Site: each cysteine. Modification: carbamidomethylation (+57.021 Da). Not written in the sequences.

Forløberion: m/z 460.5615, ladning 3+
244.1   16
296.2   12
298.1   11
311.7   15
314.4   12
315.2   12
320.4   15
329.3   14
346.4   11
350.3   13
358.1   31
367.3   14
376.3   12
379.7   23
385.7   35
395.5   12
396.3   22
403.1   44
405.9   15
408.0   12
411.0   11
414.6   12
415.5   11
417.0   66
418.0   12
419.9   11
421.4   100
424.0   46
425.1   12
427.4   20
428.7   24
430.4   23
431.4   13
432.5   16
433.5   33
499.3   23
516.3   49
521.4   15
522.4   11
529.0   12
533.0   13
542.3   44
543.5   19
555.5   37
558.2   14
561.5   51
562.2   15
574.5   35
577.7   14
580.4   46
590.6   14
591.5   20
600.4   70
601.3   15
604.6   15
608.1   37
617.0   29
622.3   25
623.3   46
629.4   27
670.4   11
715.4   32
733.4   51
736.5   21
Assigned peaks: 244.1 y2, 358.1 y3, 521.4 y4, 622.3 y5, 311.7 y5^2, 376.3 y6^2, 516.3 b4, 629.4 b5, 430.4 b7^2
Proposed peptide: KEEELETYNPK (almost certain)
PTMs: none
Chemical formula: C60H94N14O23
Error: +0.8 ppm
Matched intensity: 14%
Bond coverage: 6 of 10
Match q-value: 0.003
From protein: Uncharacterized protein (mhp493, Q600G2)
Location: 1278-1288
Species: Mesomycoplasma hyopneumoniae
Measured neutral mass: 1378.663 Da

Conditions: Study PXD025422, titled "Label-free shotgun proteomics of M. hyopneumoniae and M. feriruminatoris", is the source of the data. Species listed for the study: Mesomycoplasma hyopneumoniae 232 and Mycoplasma feriruminatoris. Experimental condition: strain: 232; material: cells; medium: Hayflick medium without glucose with 0.5% sodium pyruvate; time: 48 h growth. Digestion: trypsin. Which instrument and fragmentation? LTQ Orbitrap Velos and CID. Expect fragment mass errors of up to 0.5 m/z.